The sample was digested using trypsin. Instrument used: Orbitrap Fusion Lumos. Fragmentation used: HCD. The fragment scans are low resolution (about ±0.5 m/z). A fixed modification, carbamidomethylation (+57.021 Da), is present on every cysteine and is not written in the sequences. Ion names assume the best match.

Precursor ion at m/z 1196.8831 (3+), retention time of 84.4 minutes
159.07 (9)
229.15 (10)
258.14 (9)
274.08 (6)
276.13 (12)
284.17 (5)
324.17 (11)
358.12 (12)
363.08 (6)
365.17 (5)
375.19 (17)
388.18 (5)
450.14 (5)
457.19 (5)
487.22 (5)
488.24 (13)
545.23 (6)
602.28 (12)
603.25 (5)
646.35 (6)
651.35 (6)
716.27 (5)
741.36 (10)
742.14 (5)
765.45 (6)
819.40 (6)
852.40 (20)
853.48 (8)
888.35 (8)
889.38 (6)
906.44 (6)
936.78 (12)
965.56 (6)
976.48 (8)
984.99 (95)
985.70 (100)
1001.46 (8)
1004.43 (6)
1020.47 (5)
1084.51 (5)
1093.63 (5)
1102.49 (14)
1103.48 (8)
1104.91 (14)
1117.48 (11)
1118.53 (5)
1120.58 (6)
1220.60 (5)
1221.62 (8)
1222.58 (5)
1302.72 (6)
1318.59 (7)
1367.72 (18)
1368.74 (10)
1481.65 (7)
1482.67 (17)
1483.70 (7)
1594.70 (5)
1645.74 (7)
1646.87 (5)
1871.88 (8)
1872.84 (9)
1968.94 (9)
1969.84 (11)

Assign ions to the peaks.
984.99 = y17++ | 852.40 = y7 | 1367.72 = y12 | 375.19 = y3 | 1482.67 = y13 | 1102.49 = b10-H2O or b19-H2O++ | 488.24 = y4 | 936.78 = y16++ | 276.13 = y2 | 358.12 = b3 | 1969.84 = y17 13C | 1368.74 = y12 13C | 229.15 = b2 | 258.14 = y2-H2O | 1872.84 = y16 13C | 159.07 = imm W | 1968.94 = y17 | 1001.46 = b9-H2O | 1871.88 = y16 | 853.48 = y7 13C | 888.35 = b8-H2O or y15++ | 1483.70 = y13 13C | 1645.74 = y14 | 819.40 = b7 | 906.44 = b8 | 965.56 = y8 | 651.35 = y5 | 765.45 = y6 | 1120.58 = b10 | 1093.63 = y9 | 1646.87 = y14 13C | 457.19 = b4

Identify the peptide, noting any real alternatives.
IDEVSCDSITISWNPPEYDGGCQISNYIVEK
Chance of being right: 99%

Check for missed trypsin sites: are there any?
None present.

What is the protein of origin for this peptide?
Titin (TTN, Q8WZ42), residues 26423 to 26453.